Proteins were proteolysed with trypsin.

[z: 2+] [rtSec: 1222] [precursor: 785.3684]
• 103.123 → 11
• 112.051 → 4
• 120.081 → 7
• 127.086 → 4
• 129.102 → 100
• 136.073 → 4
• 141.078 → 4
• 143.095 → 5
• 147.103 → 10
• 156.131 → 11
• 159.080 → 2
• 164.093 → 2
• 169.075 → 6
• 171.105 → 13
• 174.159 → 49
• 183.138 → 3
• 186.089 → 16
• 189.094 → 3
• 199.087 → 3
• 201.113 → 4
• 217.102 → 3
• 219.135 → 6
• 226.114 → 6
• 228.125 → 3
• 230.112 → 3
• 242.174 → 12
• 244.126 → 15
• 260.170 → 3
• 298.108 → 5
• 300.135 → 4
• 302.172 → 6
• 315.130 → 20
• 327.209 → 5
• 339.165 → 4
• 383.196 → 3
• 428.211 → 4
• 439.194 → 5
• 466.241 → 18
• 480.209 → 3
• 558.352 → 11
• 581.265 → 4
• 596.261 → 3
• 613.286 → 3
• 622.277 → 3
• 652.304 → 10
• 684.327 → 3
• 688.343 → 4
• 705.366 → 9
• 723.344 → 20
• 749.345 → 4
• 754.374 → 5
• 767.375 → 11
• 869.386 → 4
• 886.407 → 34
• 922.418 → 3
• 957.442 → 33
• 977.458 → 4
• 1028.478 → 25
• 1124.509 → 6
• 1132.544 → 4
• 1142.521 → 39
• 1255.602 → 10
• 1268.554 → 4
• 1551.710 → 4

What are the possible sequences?
ANELNAAYAADGYAR
Match probability: 0.99

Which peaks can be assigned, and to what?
{"y11": 1142.52, "y8": 886.41, "y9": 957.44, "y10": 1028.48, "y7": 723.34, "b3": 315.13, "y4": 466.24, "b2": 186.09, "y12": 1255.60, "y6": 652.30, "y11-H2O": 1124.51, "b3-NH3": 298.11, "y8-NH3": 869.39, "y5": 581.27, "b4": 428.21, "b6-NH3": 596.26, "b6": 613.29, "b7": 684.33}

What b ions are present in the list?
b2, b3, b4, b6 and b7.

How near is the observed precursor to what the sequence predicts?
The error is +0.2 ppm, given a calculated m/z of 785.3682.

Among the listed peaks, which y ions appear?
y4, y5, y6, y7, y8, y9, y10, y11 and y12.